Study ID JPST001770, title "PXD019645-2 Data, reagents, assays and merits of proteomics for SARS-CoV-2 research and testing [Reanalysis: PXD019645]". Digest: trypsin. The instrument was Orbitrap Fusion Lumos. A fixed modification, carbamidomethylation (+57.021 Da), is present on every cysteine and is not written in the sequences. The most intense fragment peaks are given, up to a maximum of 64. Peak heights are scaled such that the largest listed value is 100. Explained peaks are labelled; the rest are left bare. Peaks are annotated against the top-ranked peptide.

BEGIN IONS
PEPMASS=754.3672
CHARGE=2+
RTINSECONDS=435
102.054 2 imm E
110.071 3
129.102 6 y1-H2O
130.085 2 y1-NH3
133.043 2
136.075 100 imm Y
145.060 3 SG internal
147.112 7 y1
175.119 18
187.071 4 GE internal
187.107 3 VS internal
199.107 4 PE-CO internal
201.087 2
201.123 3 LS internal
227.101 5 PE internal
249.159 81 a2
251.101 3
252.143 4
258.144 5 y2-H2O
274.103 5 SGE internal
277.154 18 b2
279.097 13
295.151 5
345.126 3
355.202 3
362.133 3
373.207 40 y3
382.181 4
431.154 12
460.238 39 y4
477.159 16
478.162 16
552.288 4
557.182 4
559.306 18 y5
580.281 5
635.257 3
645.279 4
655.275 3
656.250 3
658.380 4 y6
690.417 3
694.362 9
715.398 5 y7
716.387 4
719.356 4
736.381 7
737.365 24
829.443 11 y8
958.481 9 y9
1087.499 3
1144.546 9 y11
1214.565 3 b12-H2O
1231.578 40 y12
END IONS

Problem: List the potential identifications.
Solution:
1. YLSGEENGVVSPEK 99%